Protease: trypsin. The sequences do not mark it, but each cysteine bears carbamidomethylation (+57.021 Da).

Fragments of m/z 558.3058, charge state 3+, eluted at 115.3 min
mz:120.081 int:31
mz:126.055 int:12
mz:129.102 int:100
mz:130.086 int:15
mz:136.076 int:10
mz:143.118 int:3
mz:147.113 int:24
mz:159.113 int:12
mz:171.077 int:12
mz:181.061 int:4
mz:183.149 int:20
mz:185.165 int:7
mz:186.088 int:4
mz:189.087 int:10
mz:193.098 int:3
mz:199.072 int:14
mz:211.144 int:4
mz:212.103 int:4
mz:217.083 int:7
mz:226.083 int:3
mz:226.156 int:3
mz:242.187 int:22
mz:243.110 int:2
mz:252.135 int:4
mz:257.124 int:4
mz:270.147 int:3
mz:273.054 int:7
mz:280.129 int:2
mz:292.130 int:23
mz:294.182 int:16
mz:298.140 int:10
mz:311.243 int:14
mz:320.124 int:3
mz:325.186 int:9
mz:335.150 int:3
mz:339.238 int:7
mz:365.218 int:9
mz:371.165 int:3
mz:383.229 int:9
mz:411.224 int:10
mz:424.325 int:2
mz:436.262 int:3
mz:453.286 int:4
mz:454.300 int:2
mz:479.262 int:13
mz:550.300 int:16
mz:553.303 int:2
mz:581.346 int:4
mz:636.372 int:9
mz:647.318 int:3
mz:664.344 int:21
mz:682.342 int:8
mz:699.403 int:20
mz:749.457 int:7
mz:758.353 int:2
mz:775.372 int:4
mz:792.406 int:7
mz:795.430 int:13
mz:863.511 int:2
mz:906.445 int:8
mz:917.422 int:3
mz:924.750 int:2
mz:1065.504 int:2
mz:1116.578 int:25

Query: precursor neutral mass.
By the relation M = (m/z − 1.00728) × 3, M is 1671.896 Da.

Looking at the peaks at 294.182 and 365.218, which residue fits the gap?
The gap amounts to 71.036; the matching residue is alanine (A) at residue mass 71.037.

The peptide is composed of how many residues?
The peptide has 15 residues.

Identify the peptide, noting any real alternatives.
ESVLKPLNQNANAFK
Est. probability: 99%

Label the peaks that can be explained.
147.113 = y1; 294.182 = y2; 365.218 = y3; 479.262 = y4; 550.300 = y5; 664.344 = y6; 792.406 = y7; 906.445 = y8; 1116.578 = y10; 217.083 = b2; 129.102 = y1-H2O; 130.086 = y1-NH3; 647.318 = y6-NH3; 775.372 = y7-NH3; 199.072 = b2-H2O; 298.140 = b3-H2O; 411.224 = b4-H2O; 636.372 = b6-H2O; 749.457 = b7-H2O; 553.303 = b10-H2O²⁺; 189.087 = a2; 183.149 = int. PL-CO; 186.088 = int. NA; 211.144 = int. PL; 226.156 = int. KP; 242.187 = int. LK; 243.110 = int. NQ; 257.124 = int. ANA; 325.186 = int. PLN; 339.238 = int. LKP; 371.165 = int. NANA; 453.286 = int. KPLN; 120.081 = imm. F

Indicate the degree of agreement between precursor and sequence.
Error +0.7 ppm vs. calculated m/z 558.3054.

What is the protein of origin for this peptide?
DNA polymerase III subunit gamma/tau (dnaX, A0ABD7CCP8, Helicobacter pylori), residues 352 to 366.

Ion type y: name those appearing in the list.
y1, y2, y3, y4, y5, y6, y7, y8 and y10.

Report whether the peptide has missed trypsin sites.
No.